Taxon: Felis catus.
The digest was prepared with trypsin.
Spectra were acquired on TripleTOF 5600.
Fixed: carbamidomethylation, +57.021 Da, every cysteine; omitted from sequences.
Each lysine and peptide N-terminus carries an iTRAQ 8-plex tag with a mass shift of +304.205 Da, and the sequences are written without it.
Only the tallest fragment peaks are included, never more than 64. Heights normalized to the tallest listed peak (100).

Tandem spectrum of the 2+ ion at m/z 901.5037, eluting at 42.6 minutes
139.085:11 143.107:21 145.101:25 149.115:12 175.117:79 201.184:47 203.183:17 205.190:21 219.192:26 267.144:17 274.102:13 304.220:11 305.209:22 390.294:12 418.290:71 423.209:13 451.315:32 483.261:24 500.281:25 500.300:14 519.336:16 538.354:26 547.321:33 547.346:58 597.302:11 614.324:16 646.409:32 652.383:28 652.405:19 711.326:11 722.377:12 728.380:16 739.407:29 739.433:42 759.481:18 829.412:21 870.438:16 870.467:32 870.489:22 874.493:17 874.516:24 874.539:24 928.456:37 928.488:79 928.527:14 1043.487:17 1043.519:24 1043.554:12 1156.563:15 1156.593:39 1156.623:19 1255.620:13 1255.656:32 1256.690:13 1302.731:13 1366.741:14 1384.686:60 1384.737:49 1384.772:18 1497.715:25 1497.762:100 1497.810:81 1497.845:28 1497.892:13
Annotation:
- 175.117: y1 +R
- 500.281: y4 +PLD
- 614.324: y5 +N
- 728.380: y6 +N
- 829.412: y7 +T
- 928.488: y8 +V
- 1043.519: y9 +D
- 1156.593: y10 +L
- 1255.656: y11 +V
- 1384.686: y12 +E
- 418.290: b1 +L
- 547.346: b2 +E
- 646.409: b3 +V
- 759.481: b4 +L
- 874.516: b5 +D
- 1302.731: b9
- 483.261: y4-NH3
- 597.302: y5-NH3
- 390.294: a1
- 519.336: a2
Match: LEVLDVTNNPLDR (confidence 99%)
Modified residues: only the fixed ones
Precursor error: +2.2 ppm
Explained intensity: 38%
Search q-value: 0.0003